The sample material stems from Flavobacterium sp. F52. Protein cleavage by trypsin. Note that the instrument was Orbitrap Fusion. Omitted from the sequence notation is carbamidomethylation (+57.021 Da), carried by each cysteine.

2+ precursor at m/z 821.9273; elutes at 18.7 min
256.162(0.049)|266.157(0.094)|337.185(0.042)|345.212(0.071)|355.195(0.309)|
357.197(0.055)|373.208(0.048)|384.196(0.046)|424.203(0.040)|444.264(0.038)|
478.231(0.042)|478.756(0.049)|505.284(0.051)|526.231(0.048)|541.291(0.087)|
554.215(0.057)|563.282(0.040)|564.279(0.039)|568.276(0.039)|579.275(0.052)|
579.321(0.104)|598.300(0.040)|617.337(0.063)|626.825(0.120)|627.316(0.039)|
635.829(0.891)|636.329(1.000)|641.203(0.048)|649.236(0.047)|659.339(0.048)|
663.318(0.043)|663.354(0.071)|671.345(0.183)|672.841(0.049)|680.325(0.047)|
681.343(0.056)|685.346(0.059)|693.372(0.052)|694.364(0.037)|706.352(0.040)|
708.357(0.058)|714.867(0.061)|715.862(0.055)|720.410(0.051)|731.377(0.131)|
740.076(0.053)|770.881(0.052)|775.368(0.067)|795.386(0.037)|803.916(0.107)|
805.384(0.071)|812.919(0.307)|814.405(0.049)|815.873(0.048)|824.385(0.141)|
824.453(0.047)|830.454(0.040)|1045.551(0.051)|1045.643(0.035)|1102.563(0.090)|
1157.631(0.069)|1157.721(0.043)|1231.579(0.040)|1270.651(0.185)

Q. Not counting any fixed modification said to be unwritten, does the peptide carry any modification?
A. No, none.

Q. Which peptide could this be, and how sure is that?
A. LTSAPAGTNVNVYAHK
Estimated confidence: 99%

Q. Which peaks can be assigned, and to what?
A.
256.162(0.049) ?|266.157(0.094) ?|337.185(0.042) ?|345.212(0.071) a4|355.195(0.309) b4-H2O|
357.197(0.055) ?|373.208(0.048) b4|384.196(0.046) ?|424.203(0.040) ?|444.264(0.038) ?|
478.231(0.042) ?|478.756(0.049) ?|505.284(0.051) ?|526.231(0.048) ?|541.291(0.087) b6|
554.215(0.057) ?|563.282(0.040) ?|564.279(0.039) ?|568.276(0.039) ?|579.275(0.052) ?|
579.321(0.104) ?|598.300(0.040) ?|617.337(0.063) y5|626.825(0.120) y12-H2O^2|627.316(0.039) y12-NH3^2|
635.829(0.891) y12^2|636.329(1.000) y12^2 iso1|641.203(0.048) ?|649.236(0.047) ?|659.339(0.048) ?|
663.318(0.043) ?|663.354(0.071) ?|671.345(0.183) y13^2|672.841(0.049) ?|680.325(0.047) ?|
681.343(0.056) ?|685.346(0.059) ?|693.372(0.052) ?|694.364(0.037) ?|706.352(0.040) y14-NH3^2|
708.357(0.058) ?|714.867(0.061) y14^2|715.862(0.055) ?|720.410(0.051) ?|731.377(0.131) y6|
740.076(0.053) ?|770.881(0.052) ?|775.368(0.067) ?|795.386(0.037) b9-H2O|803.916(0.107) ?|
805.384(0.071) ?|812.919(0.307) precursor-H2O^2|814.405(0.049) ?|815.873(0.048) ?|824.385(0.141) ?|
824.453(0.047) ?|830.454(0.040) y7|1045.551(0.051) y9|1045.643(0.035) ?|1102.563(0.090) y10|
1157.631(0.069) ?|1157.721(0.043) ?|1231.579(0.040) ?|1270.651(0.185) y12

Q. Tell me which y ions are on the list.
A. y5, y6, y7, y9, y10, y12, y13 and y14.

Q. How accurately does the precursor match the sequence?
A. Calculated m/z 821.9310 implies an error of -4.5 ppm.

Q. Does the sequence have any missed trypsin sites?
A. There are none.